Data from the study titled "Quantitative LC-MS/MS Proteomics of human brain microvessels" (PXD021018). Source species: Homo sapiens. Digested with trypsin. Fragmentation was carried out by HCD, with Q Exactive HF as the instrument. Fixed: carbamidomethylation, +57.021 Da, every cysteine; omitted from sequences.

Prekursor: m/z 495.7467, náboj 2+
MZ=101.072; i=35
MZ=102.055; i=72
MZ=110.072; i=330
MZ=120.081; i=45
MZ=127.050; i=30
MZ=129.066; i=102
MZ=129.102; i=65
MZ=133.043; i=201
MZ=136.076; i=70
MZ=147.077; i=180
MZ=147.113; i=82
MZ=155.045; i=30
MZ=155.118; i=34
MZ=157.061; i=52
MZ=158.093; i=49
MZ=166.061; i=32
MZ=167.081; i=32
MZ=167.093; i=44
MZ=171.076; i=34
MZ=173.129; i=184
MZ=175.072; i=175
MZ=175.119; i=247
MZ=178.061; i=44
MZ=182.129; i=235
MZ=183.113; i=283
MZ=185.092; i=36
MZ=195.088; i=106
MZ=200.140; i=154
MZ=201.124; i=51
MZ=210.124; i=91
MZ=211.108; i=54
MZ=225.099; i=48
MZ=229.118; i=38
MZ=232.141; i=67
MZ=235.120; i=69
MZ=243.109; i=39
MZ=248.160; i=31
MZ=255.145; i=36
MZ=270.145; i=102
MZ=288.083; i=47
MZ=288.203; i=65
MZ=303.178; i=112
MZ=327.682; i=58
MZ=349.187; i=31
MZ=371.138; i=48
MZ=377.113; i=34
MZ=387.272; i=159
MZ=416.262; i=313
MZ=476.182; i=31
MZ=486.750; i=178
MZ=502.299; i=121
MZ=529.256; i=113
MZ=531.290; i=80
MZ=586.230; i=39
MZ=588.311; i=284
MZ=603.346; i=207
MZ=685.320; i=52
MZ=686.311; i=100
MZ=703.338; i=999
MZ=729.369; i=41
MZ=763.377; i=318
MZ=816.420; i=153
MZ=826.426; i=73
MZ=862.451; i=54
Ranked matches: {"SSLDGDLAGR": "99%"}
Modifications: none
Theoretical neutral mass: 989.4778 Da
Error: +1.1 ppm
Matched intensity: 50%
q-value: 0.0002
Protein's organism: Homo sapiens
Observed mass: 989.479 Da
Termini: one end was not made by the enzyme
Stretches of unproven order: none
Matched peaks: 101.072 is int(AG-CO), 129.066 is int(AG), 147.077 is a2, 157.061 is b2-H2O, 158.093 is y1-NH3, 173.129 is int(SL-CO), 175.072 is b2, 175.119 is y1, 183.113 is int(SL-H2O), 201.124 is int(SL), 229.118 is int(LD), 232.141 is y2, 270.145 is b3-H2O, 288.083 is int(DGD), 303.178 is y3, 416.262 is y4, 531.290 is y5, 588.311 is y6, 686.311 is y7-NH3, 703.338 is y7, 816.420 is y8